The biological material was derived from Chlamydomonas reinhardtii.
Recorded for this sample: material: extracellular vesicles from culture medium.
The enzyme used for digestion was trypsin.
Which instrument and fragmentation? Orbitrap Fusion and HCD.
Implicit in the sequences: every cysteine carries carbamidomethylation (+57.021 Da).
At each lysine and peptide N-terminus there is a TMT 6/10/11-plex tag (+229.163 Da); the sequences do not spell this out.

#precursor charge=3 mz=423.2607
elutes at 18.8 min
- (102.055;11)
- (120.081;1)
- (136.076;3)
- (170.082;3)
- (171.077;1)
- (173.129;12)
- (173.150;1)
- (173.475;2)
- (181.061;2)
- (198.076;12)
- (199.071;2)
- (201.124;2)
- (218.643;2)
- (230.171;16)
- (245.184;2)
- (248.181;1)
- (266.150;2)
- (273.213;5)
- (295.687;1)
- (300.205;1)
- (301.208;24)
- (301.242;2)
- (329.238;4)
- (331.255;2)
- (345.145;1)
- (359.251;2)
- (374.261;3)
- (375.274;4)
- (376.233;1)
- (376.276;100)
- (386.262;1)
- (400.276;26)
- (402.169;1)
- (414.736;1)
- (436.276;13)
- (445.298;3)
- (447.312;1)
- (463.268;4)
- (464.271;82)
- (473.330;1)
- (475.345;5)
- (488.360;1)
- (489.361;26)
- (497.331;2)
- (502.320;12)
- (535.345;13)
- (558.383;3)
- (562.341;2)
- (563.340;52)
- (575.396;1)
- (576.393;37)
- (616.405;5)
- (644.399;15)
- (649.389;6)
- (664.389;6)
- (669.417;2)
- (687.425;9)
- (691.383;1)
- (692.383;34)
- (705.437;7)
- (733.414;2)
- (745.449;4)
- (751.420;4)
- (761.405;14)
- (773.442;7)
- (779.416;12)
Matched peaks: 376.276 [y1]; 489.361 [y2]; 245.184 [y2^2+]; 576.393 [y3]; 705.437 [y4]; 301.208 [b1]; 464.271 [b2]; 563.340 [b3]; 692.383 [b4]; 779.416 [b5]; 359.251 [y1-17]; 558.383 [y3-18]; 687.425 [y4-18]; 761.405 [b5-18]; 273.213 [a1]; 436.276 [a2]; 535.345 [a3]; 664.389 [a4]; 751.420 [a5]; 173.129 [internal SL-28]; 201.124 [internal SL]; 102.055 [E immonium]; 136.076 [Y immonium]; 230.171 [cleaved tag]
Proposed sequence: AYVESLK
Match confidence: fairly high, 95%
Modifications: only the fixed ones
Molecular formula: C53[13C]8H100N10[15N]2O16
Backbone bonds with an ion: 6 of 6
Source protein: Flagellar associated protein (CHLRE_12g544450v5, A0A2K3D6N5)
Position in protein: 343-349
Observed mass: 1266.760 Da
Order not fixed by the main ion series: none